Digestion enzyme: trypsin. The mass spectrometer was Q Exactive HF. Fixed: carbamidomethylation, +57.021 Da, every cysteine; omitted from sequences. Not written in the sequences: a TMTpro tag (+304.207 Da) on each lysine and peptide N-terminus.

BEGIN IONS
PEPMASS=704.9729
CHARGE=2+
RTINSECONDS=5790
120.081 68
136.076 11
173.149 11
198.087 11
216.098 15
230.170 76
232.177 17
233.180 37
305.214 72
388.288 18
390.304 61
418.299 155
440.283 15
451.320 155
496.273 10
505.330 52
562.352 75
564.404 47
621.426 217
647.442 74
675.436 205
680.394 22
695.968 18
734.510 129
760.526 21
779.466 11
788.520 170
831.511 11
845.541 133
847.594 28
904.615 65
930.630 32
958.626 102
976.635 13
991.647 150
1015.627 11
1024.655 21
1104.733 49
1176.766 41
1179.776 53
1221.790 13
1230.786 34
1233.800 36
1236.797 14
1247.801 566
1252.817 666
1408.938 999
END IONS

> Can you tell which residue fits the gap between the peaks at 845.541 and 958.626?
Gap 113.085: leucine or isoleucine (L/I), residue mass 113.084.

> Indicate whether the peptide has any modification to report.
None.

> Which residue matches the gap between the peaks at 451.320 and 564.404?
For a gap of 113.084, the match is leucine or isoleucine (L/I), with residue mass 113.084.

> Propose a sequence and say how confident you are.
LSGLLGLK - 99%

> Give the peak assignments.
mz,ion
451.320,y1
564.404,y2
621.426,y3
734.510,y4
847.594,y5
904.615,y6
991.647,y7
418.299,b1
505.330,b2
562.352,b3
675.436,b4
788.520,b5
845.541,b6
958.626,b7
390.304,a1
647.442,a4
760.526,a5
930.630,a7
695.968,parent-18^2
1408.938,parent
305.214,whole tag